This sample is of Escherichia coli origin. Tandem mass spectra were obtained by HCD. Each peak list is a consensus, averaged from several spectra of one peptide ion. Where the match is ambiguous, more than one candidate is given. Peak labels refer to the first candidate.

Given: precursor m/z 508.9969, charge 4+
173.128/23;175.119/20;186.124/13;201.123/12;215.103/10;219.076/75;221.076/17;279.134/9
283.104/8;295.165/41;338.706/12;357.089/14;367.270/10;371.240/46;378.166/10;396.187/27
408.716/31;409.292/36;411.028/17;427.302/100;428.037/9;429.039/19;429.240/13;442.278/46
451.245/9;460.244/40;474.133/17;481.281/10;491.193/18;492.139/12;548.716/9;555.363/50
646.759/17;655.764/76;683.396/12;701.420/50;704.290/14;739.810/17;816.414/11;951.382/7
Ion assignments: y1 175.119, y3 371.240, y3²⁺ 186.124, y4 442.278, y5 555.363, b2 215.103, b8 951.382, b11²⁺ 655.764, b12²⁺ 704.290, b13²⁺ 739.810, b11-H2O²⁺ 646.759
Best candidate: VDHC(+57.02)NTHSPFDPAIAPVR
Confidence: 90%
Formula: C88H133N27O27S
Bonds covered: 8 of 17
From protein: Ribonucleoside-diphosphate reductase 1 subunit alpha (nrdA, P00452)
Protein positions: 417-434
Taxon: Escherichia coli
Residues the ladder does not order: V1-D2, H3-S8, P9-D11, P16-V17